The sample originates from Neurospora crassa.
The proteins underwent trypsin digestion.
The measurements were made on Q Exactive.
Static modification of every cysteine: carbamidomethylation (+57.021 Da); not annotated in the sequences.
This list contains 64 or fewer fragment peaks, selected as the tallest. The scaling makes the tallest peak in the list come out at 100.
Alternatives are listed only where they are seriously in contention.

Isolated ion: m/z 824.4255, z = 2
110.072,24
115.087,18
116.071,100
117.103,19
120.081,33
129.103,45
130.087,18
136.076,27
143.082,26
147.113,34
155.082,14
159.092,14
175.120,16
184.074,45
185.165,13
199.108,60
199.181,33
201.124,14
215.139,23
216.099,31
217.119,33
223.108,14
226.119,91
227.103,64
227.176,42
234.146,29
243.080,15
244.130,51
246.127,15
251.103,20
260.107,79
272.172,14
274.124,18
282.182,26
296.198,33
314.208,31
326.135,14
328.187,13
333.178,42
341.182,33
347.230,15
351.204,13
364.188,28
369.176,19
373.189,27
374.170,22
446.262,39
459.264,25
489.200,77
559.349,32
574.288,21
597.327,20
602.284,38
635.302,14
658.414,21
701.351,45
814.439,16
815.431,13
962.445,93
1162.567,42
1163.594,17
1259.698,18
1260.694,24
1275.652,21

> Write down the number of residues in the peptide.
14 residues in total.

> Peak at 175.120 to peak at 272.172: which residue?
A residue mass of 97.053, that of proline (P), matches the observed gap of 97.052.

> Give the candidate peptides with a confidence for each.
VCIISLPTEMMTPR
Confidence: probable
Could also be: none found

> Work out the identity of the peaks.
y1 at 175.120; b2 at 260.107; y2 at 272.172; b3 at 373.189; y5 at 635.302; y8 at 962.445; y10 at 1162.567; y11 at 1275.652